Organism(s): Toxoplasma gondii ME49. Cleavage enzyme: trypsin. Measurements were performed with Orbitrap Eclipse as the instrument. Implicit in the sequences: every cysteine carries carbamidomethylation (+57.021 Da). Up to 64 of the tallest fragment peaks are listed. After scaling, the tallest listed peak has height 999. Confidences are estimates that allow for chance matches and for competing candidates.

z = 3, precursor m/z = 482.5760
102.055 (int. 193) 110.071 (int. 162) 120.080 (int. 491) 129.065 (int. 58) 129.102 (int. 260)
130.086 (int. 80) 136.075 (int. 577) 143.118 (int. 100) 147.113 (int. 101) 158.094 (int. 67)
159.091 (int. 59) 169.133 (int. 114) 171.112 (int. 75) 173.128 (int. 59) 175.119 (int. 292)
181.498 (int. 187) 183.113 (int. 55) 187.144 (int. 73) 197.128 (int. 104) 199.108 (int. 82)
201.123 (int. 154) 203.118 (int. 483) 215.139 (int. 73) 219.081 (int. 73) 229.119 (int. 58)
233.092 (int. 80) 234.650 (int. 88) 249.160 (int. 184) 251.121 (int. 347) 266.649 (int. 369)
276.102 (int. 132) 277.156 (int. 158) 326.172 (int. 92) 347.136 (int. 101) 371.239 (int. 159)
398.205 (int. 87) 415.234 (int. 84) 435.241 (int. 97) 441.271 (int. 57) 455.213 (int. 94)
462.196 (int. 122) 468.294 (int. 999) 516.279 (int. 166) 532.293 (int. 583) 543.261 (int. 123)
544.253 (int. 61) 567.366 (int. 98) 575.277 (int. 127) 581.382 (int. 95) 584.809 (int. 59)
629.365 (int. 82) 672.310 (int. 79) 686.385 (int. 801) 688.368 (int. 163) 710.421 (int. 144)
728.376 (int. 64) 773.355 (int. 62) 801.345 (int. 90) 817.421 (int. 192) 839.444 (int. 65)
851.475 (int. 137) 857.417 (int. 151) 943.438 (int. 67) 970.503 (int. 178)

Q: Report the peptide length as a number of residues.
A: 13 residues.

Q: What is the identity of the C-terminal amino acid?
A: R, arginine.

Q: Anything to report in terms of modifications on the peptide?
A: Yes, it bears oxidation on M3 and oxidation on M12.

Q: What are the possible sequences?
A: {"GAM[Oxidation]APVEELPIM[Oxidation]R": "99%"}

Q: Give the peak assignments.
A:
102.055 imm E
129.065 b2
158.094 y1-17
175.119 y1
234.650 y4-64^2+
266.649 y4^2+
276.102 b3
347.136 b4
371.239 y3-64
435.241 y3
468.294 y4-64
532.293 y4
543.261 b6
581.382 y5-64
672.310 b7
710.421 y6-64
773.355 a8
801.345 b8

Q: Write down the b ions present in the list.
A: b2, b3, b4, b6, b7 and b8.

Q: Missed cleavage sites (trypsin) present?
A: None present.

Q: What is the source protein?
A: Helicase associated domain (Ha2) protein (TGME49_318440, A0A125YMN8), residues 273 to 285.